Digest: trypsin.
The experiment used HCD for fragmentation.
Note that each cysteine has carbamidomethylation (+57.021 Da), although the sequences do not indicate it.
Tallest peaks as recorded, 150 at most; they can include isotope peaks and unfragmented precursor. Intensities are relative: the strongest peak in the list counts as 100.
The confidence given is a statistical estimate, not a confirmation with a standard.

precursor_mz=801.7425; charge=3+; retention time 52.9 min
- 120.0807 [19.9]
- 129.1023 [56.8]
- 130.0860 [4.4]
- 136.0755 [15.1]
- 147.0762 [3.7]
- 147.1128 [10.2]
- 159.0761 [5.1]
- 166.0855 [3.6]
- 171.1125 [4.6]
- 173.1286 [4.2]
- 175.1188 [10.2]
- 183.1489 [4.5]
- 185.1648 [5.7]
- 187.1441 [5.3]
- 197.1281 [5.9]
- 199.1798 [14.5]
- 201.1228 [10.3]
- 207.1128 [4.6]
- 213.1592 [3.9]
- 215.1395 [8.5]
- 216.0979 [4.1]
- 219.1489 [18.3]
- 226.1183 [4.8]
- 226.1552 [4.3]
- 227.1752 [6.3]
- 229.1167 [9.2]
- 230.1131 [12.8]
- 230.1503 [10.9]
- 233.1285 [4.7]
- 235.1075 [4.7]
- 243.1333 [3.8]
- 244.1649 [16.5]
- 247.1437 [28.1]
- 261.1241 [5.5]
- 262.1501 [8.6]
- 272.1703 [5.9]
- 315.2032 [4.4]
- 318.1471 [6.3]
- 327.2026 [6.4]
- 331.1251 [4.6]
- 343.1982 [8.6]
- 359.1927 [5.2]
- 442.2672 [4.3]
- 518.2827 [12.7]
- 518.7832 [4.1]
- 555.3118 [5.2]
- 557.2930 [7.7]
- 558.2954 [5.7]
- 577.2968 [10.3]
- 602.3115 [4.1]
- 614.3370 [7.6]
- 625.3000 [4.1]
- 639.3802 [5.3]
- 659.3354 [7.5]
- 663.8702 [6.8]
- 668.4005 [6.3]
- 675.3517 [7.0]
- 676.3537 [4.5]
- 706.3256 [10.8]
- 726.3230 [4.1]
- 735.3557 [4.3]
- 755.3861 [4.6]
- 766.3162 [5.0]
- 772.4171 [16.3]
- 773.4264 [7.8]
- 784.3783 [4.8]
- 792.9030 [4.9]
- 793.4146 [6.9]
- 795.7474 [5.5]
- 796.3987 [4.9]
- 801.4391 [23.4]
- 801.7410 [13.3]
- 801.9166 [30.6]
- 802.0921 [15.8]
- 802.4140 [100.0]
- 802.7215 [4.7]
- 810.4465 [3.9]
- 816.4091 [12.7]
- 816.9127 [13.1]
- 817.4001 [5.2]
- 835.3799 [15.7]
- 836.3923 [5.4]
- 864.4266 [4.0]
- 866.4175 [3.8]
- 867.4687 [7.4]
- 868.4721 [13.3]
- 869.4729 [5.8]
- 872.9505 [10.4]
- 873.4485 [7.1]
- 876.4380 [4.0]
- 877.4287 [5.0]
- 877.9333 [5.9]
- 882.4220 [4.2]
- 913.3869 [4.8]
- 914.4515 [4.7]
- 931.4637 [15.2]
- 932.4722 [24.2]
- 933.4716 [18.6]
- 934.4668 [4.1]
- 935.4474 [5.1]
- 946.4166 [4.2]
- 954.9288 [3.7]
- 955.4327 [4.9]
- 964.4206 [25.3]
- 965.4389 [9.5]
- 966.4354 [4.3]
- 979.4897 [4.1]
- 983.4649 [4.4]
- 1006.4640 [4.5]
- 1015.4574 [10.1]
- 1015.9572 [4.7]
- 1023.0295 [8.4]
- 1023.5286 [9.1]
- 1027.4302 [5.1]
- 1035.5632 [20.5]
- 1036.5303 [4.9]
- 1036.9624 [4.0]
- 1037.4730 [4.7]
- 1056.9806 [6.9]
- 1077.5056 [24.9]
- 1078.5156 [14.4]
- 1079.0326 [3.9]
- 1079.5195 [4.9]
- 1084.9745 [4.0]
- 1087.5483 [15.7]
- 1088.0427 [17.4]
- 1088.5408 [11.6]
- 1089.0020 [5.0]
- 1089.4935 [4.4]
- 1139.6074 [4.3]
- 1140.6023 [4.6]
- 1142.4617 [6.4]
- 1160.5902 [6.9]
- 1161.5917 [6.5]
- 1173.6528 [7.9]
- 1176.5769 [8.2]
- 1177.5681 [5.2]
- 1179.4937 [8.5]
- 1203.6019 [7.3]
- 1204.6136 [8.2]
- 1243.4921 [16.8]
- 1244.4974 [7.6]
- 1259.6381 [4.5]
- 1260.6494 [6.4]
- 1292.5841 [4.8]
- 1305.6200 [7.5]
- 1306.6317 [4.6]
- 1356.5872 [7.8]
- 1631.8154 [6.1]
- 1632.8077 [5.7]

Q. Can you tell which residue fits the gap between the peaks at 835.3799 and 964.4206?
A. The step is 129.0407; glutamate (E) has residue mass 129.0426 and matches it.

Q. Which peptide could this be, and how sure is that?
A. TKESNVLPTKEVIEEESVESR
Match probability: 90%

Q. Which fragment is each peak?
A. 175.1188 y1+; 230.1503 b2+; 262.1501 y2+; 327.2026 internal-NVL; 331.1251 internal-ESN; 359.1927 b3+; 555.3118 internal-PTKEV; 577.2968 y5+; 614.3370 b11++; 659.3354 b6+; 663.8702 b12++; 668.4005 internal-PTKEVI; 755.3861 b7-NH3+; 772.4171 b7+; 773.4264 b7+ isotope; 795.7474 parent-H2O+++; 816.4091 y14++; 816.9127 y14++ isotope; 835.3799 y7+; 872.9505 y15++; 873.4485 y15++ isotope; 946.4166 y8-H2O+; 964.4206 y8+; 1023.0295 y18++; 1023.5286 y18++ isotope; 1077.5056 y9+; 1078.5156 y9+ isotope; 1079.0326 y19-NH3++; 1079.5195 y9+ 2nd isotope; 1087.5483 y19++; 1088.0427 y19++ isotope; 1088.5408 y19++ 2nd isotope; 1176.5769 y10+; 1305.6200 y11+; 1306.6317 y11+ isotope; 1631.8154 y14+; 1632.8077 y14+ isotope

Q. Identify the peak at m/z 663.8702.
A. m/z 663.8702 is labelled b12++, which refers to the first 12 residues (TKESNVLPTKEV), charge 2+.

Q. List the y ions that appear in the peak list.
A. y1, y2, y5, y7, y8, y9, y10, y11, y14, y15, y18 and y19.